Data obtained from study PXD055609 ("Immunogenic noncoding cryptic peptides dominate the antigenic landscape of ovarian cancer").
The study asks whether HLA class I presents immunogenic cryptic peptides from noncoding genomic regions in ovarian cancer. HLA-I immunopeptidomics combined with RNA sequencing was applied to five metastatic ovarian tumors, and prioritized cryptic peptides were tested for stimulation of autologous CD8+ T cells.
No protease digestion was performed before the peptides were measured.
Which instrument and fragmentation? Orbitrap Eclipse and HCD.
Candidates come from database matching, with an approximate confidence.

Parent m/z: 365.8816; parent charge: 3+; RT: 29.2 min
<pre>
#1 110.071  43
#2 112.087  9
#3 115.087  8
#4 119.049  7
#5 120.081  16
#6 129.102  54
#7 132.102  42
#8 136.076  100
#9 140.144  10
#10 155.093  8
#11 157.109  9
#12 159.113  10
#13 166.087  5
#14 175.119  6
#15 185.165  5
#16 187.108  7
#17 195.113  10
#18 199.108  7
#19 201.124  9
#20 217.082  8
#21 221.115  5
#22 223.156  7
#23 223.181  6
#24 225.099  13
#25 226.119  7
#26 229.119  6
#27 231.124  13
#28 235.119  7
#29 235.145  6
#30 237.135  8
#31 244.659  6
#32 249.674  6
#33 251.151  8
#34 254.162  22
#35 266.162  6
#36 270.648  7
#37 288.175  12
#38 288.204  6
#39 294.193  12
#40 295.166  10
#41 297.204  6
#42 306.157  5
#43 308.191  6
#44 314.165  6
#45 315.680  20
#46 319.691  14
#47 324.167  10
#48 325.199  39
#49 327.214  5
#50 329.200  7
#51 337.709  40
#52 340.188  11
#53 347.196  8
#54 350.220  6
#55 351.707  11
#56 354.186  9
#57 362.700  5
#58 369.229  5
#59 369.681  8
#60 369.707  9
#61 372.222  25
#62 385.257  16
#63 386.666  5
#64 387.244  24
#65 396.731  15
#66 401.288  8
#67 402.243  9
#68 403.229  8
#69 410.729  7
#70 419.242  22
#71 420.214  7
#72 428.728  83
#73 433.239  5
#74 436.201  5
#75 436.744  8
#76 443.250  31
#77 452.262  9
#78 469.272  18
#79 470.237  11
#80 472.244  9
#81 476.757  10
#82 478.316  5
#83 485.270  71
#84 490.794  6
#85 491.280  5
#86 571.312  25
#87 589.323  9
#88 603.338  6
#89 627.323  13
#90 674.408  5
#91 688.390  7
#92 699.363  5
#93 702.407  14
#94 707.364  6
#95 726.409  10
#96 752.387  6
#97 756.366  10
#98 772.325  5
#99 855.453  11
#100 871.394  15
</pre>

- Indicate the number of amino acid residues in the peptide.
  9 residues in total.

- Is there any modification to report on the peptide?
  No, there is none to report.

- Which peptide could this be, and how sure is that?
  VSHKHIVYL (prob. 99%)

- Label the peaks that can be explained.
  imm. H at 110.071; y1 at 132.102; imm. Y at 136.076; a2 at 159.113; b2 at 187.108; y2 at 295.166; b3-H2O at 306.157; b3 at 324.167; int(HIV) at 350.220; b6++ at 351.707; b4 at 452.262; int(KHIV) at 478.316; b5-H2O at 571.312; b5 at 589.323; a6 at 674.408; b6 at 702.407

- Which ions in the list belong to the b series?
  b2, b3, b4, b5 and b6.